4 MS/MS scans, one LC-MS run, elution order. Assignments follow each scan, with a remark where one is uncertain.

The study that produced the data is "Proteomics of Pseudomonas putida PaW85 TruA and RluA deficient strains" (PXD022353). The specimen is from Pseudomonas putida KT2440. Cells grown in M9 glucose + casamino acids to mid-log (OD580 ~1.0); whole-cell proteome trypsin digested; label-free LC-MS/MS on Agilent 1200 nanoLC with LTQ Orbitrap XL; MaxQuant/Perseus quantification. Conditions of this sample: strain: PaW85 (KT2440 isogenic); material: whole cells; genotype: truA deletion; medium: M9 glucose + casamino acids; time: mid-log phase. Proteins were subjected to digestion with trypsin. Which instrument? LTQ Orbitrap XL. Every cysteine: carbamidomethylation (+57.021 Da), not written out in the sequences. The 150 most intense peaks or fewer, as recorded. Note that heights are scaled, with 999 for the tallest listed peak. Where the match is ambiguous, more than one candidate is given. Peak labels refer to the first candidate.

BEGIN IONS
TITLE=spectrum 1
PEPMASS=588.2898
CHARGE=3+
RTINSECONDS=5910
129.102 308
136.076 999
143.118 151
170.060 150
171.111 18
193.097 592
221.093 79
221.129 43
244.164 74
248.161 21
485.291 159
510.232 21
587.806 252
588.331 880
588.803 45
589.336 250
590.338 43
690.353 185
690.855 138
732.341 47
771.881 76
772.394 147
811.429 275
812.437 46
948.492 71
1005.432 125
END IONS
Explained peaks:
mz,ion
248.161,y_2
811.429,y_7
948.492,y_8
690.353,y_12^2+
771.881,y_13^2+
221.093,b_2
129.102,y_1-H2O
193.097,a_2
136.076,imm(Y)
690.855,y_12^2+ isotope
812.437,y_7 isotope
Suggested sequence: GYYGVQFHPEVTHTK
Est. probability: 90%
Intensity explained: 54%
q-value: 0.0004
Residues whose order the peaks leave open: G1-Y2, G4-F7, P9-H13, T14-K15

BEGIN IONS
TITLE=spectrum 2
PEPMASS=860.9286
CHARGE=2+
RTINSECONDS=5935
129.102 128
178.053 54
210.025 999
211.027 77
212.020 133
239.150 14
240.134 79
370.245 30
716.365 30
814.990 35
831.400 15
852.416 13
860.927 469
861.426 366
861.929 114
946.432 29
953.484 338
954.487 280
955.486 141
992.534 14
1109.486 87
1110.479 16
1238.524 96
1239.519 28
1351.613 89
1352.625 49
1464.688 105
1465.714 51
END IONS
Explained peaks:
mz,ion
716.365,y_6
831.400,y_7
946.432,y_8
1109.486,y_9
1238.524,y_10
1351.613,y_11
1464.688,y_12
370.245,b_3
239.150,b_2-H2O
240.134,b_2-NH3
852.416,precursor-NH3^2+
860.927,precursor^2+
861.426,precursor^2+ isotope
861.929,precursor^2+ 2nd isotope
1239.519,y_10 isotope
1352.625,y_11 isotope
Suggested sequence: KQLLEYDDVANEQR
Est. probability: 99%
Intensity explained: 42%
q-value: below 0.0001
Residues whose order the peaks leave open: K1-Q2, V9-R14

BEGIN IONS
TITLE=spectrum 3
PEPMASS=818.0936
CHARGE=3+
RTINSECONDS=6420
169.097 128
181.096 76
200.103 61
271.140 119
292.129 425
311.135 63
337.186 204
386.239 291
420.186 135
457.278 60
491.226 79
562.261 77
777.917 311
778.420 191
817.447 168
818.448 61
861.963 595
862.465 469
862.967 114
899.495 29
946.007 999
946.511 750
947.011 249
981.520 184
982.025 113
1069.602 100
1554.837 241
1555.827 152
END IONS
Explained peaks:
mz,ion
386.239,y_4
457.278,y_5
899.495,y_9
1069.602,y_11
1554.837,y_16
777.917,y_16^2+
861.963,y_18^2+
946.007,y_20^2+
981.520,y_21^2+
292.129,b_2
420.186,b_3
491.226,b_4
562.261,b_5
169.097,int AP
200.103,int QA
271.140,int QAA
337.186,int APAP
778.420,y_16^2+ isotope
862.465,y_18^2+ isotope
862.967,y_18^2+ 2nd isotope
946.511,y_20^2+ isotope
947.011,y_20^2+ 2nd isotope
982.025,y_21^2+ isotope
Suggested sequence: YQQAAPAPAPASMVAVQDAKAPAAK
Est. probability: 90%
Intensity explained: 92%
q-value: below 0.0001
Residues whose order the peaks leave open: Y1-Q2, P6-A7, P8-A9, P10-V14, A15-V16, Q17-K20, P22-K25

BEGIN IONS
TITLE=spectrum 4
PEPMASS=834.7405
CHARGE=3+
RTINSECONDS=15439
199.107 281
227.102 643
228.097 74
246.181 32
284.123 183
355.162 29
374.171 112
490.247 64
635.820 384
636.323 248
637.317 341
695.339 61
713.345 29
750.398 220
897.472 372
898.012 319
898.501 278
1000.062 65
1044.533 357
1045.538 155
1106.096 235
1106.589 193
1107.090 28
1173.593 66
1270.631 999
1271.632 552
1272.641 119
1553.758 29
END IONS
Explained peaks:
mz,ion
246.181,y_2
490.247,y_4
637.317,y_5
750.398,y_6
897.472,y_7
1044.533,y_8
1173.593,y_9
1270.631,y_10
635.820,y_10^2+
1553.758,y_13
228.097,b_3-H2O
713.345,b_8-H2O
199.107,int PE-CO
227.102,int PE
284.123,int GPE
355.162,int AGPE
374.171,int PEF
636.323,y_10^2+ isotope
1045.538,y_8 isotope
1271.632,y_10 isotope
1272.641,y_10 2nd isotope
Suggested sequence: STGIGDTVFAGPEPEFFIFDEVK
Est. probability: 45%
Alternative assignments: STGLGDTVFAGPEPEFFIFDEVK (45%)